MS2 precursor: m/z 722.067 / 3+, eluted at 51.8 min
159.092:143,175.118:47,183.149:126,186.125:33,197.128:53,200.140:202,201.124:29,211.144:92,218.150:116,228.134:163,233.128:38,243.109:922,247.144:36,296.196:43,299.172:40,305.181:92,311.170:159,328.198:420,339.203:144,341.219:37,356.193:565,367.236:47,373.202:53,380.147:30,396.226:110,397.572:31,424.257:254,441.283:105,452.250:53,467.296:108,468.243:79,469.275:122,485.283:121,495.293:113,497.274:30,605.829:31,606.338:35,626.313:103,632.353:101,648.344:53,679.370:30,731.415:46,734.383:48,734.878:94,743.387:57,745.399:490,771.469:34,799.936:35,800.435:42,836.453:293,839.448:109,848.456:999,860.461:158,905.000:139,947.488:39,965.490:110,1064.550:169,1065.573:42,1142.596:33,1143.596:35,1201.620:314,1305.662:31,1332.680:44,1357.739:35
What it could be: {"GANLIPLQGVHVEPIGTYSAK": "confident, 99%"}
Mods: none
Molecular formula: C98H158N26O29
Explained intensity: 73%
Protein's organism: Caulobacter vibrioides
Precursor neutral mass: 2163.179 Da
Peak annotations: internal IP-28 (183.149); y2-18 (200.140); y2-17 (201.124); internal IP (211.144); y2 (218.150); internal NL (228.134); b3 (243.109); internal ANL (299.172); y3 (305.181); a4 (328.198); internal PLQ (339.203); internal NLI (341.219); b4 (356.193); internal PLQG (396.226); a5 (441.283); b5-17 (452.250); y4 (468.243); b5 (469.275); internal PLQGV (495.293); y6 (626.313); internal PLQGVH (632.353); y14-18^2 (734.383); y14-17^2 (734.878); y14^2 (743.387); y15^2 (799.936); y15^2 M+1 (800.435); y8 (836.453); y16-18^2 (839.448); y16^2 (848.456); y17^2 (905.000); y9-18 (947.488); y9 (965.490); y10 (1064.550); y11 (1201.620)

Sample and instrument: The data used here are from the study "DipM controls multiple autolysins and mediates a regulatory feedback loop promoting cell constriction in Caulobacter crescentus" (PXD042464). The analysed material came from Caulobacter vibrioides. Sample details: strain: NA1000 derivative; material: cells; extract: anti-FLAG co-immunoprecipitation after formaldehyde crosslinking. Protease used: trypsin. Recorded with HCD fragmentation (instrument: Q Exactive Plus).